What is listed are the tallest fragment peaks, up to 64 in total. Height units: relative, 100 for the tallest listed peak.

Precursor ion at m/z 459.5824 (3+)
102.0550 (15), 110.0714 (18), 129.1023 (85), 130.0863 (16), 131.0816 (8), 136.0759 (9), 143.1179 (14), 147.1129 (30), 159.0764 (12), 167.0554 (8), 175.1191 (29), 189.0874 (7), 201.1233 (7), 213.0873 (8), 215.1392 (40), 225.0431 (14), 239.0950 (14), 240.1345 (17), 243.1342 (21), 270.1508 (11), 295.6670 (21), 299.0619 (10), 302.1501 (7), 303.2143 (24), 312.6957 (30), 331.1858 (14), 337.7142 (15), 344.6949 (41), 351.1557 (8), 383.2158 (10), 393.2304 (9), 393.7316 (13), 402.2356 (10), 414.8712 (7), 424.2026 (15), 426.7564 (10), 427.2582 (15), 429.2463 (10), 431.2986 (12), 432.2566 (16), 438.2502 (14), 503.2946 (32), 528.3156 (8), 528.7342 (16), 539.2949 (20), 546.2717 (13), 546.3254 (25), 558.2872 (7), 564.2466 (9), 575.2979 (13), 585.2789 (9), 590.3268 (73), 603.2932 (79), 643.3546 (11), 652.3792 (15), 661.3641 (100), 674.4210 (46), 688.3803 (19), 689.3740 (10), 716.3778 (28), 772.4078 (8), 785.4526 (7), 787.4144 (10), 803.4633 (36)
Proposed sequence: LREM(+15.99)GIASAEKR
ID confidence: 0.99
Close rivals: none found
Mass error: +0.9 ppm | Explained intensity: 44% | Backbone bonds with an ion: 8 of 11 | Observed mass: 1375.725 Da | Order not shown by the fragments: L1-M4
Matched peaks:
102.0550 15 imm. E
110.0714 18 ?
129.1023 85 ?
130.0863 16 ?
131.0816 8 ?
136.0759 9 ?
143.1179 14 ?
147.1129 30 ?
159.0764 12 ?
167.0554 8 ?
175.1191 29 y1
189.0874 7 ?
201.1233 7 ?
213.0873 8 ?
215.1392 40 ?
225.0431 14 ?
239.0950 14 ?
240.1345 17 ?
243.1342 21 ?
270.1508 11 ?
295.6670 21 y5²⁺
299.0619 10 ?
302.1501 7 b5²⁺
303.2143 24 y2
312.6957 30 ?
331.1858 14 y6²⁺
337.7142 15 ?
344.6949 41 ?
351.1557 8 ?
383.2158 10 ?
393.2304 9 ?
393.7316 13 ?
402.2356 10 ?
414.8712 7 ?
424.2026 15 ?
426.7564 10 ?
427.2582 15 ?
429.2463 10 ?
431.2986 12 ?
432.2566 16 y3
438.2502 14 precursor-CH4SO³⁺
503.2946 32 y4
528.3156 8 ?
528.7342 16 ?
539.2949 20 b5-CH4SO
546.2717 13 b4
546.3254 25 ?
558.2872 7 ?
564.2466 9 ?
575.2979 13 a5
585.2789 9 b5-H2O
590.3268 73 y5
603.2932 79 b5
643.3546 11 y6-H2O
652.3792 15 b6-CH4SO
661.3641 100 y6
674.4210 46 ?
688.3803 19 a6
689.3740 10 a6 iso1
716.3778 28 b6
772.4078 8 ?
785.4526 7 ?
787.4144 10 b7
803.4633 36 ?

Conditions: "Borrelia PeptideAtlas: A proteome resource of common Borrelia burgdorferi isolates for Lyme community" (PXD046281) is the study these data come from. The analysed material came from Borreliella burgdorferi. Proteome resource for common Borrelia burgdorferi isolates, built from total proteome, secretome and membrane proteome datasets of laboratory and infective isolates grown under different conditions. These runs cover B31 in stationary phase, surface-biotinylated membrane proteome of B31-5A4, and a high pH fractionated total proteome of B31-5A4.